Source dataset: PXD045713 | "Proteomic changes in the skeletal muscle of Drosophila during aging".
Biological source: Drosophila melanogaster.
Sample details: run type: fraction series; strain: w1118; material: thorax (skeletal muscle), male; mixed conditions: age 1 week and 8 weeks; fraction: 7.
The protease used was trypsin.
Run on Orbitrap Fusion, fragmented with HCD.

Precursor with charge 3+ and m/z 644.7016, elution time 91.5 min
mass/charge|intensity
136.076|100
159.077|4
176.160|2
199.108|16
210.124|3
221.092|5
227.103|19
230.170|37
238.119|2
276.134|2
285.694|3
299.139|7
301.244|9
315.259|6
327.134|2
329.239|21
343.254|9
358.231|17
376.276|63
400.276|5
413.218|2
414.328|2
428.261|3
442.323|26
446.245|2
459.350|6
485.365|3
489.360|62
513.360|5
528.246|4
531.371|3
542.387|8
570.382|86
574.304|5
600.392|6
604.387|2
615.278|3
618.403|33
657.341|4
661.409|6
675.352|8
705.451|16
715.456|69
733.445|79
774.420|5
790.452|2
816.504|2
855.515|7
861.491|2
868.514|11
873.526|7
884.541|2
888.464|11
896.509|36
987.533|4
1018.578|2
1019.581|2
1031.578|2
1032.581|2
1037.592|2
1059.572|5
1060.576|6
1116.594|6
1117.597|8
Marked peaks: y1 = 376.276; y2 = 489.360; y3 = 618.403; y4 = 715.456; y4^2+ = 358.231; y5 = 816.504; y6 = 873.526; b1 = 329.239; b2 = 442.323; b3 = 570.382; b4 = 733.445; b5 = 896.509; b6 = 1059.572; b7 = 1116.594; y3-18 = 600.392; y6-18 = 855.515; y6-18^2+ = 428.261; y7-18 = 1018.578; a1 = 301.244; a2 = 414.328; a3 = 542.387; a4 = 705.451; a5 = 868.514; a6 = 1031.578; internal-GT = 159.077; internal-TP = 199.108; internal-YG = 221.092; internal-PE = 227.103; internal-YY-28 = 299.139; internal-YY = 327.134; immonium Y = 136.076; tag ion = 230.170; y7-18 iso1 = 1019.581; a6 iso1 = 1032.581; b6 iso1 = 1060.576; b7 iso1 = 1117.597
Rank 1: [+229.1629]-VLQYYYGTPEIK[+229.1629] (prob. 0.99)
Chemical formula: C87[13C]8H144N16[15N]2O24; Error: +1.0 ppm; Cleavages seen: 11 of 11; Observed mass: 1931.083 Da